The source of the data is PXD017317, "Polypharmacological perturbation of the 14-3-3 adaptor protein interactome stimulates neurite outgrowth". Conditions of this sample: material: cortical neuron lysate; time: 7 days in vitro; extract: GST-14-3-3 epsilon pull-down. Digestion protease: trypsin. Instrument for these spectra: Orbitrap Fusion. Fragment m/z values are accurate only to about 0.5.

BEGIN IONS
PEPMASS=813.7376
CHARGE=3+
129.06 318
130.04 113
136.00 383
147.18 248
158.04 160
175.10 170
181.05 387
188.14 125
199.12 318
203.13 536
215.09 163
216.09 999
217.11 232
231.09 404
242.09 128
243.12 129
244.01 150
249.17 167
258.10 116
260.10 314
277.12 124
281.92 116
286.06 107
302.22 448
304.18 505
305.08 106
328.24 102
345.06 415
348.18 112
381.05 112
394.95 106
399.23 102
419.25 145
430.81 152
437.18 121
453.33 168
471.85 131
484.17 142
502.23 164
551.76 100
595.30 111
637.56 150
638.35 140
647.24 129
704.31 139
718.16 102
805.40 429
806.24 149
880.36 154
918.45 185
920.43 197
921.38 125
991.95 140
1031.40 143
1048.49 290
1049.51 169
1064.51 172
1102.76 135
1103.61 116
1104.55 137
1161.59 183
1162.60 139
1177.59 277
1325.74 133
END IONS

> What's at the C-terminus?
Lysine (K)

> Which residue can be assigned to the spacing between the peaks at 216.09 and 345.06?
Gap 128.97: glutamate (E), residue mass 129.04.

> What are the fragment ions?
ion	m/z
y1	147.18
y2	260.10
y4	502.23
y6	704.31
y7	805.40
y8	918.45
y10++	551.76
y18++	991.95
y19++	1048.49
b2	216.09
b3	345.06
y1-H2O	129.06
y2-H2O	242.09
y2-NH3	243.12
b2-NH3	199.12
a2	188.14
y7 isotope	806.24

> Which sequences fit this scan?
SQELGGQQEHQDLALTSDELLK (high, 99%)

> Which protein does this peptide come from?
non-specific serine/threonine protein kinase (Mast2, A0A8I5ZMP0), residues 1830 to 1851.

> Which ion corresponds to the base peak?
Peak m/z 216.09 -> b2: the first 2 residues (SQ), charge 1+.

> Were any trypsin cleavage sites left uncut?
No site was missed.

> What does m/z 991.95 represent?
The ion at m/z 991.95 is y18++, corresponding to the last 18 residues (GGQQEHQDLALTSDELLK), charge 2+.